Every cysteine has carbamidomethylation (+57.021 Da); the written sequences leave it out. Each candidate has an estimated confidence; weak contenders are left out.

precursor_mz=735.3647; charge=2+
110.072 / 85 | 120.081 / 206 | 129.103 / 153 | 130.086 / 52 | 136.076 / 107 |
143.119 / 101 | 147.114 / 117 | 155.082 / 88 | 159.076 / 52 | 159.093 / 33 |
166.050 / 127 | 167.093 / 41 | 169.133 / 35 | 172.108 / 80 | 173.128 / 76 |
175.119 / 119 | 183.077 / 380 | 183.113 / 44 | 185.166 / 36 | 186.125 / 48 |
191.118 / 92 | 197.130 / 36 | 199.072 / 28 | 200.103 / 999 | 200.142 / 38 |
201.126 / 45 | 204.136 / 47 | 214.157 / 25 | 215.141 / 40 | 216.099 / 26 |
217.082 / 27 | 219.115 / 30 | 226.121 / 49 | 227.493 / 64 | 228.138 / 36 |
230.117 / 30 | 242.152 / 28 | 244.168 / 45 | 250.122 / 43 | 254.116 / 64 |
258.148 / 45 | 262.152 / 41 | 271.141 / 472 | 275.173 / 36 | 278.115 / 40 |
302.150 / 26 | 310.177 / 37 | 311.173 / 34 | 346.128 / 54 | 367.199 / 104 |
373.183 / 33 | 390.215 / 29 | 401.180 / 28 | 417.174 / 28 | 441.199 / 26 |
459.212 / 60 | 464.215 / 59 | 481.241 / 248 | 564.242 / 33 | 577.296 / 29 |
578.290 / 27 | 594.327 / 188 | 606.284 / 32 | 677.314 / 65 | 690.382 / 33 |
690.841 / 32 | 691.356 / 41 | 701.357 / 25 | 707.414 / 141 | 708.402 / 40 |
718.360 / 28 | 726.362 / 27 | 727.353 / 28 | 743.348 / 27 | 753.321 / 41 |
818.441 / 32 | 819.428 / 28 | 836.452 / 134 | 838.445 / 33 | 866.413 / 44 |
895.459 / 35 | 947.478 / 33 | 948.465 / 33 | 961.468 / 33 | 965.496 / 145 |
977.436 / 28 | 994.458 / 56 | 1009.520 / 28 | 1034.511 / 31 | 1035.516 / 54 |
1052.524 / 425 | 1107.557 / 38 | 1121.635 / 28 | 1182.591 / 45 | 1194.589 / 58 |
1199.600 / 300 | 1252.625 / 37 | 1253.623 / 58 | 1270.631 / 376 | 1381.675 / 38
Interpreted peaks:
- y1 +K, 147.114
- y2 +Y, 310.177
- y3 +G, 367.199
- y4 +N, 481.241
- y5 +L, 594.327
- y6 +L, 707.414
- y7 +E, 836.452
- y8 +E, 965.496
- y9 +S, 1052.524
- y10 +F, 1199.600
- y11 +A, 1270.631
- b2 +AQ, 200.103
- b3 +A, 271.141
- y1-H2O, 129.103
- y1-NH3, 130.086
- y4-NH3, 464.215
- y5-NH3, 577.296
- y6-NH3, 690.382
- y7-H2O, 818.441
- y7-NH3, 819.428
- y8-H2O, 947.478
- y8-NH3, 948.465
- y9-H2O, 1034.511
- y11-H2O, 1252.625
- y11-NH3, 1253.623
- y12-NH3, 1381.675
- y12-H2O^2, 690.841
- b2-NH3, 183.077
- b3-NH3, 254.116
- b4-NH3, 401.180
- a2, 172.108
- parent-H2O^2, 726.362
- int(AF-CO), 191.118
- int(SE-H2O), 199.072
- int(SE), 217.082
- int(AF), 219.115
- int(SEE), 346.128
- int(SEEL), 459.212
- imm F, 120.081
- imm Y, 136.076
Best candidate: AQAFSEELLNGYK
Probability correct: 0.99
Formula: C66H100N16O22
Monoisotopic mass: 1468.7198 Da
Precursor mass error: -3.4 ppm

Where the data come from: Protein cleavage by trypsin. The instrument was Q Exactive HF, and the fragmentation method was HCD.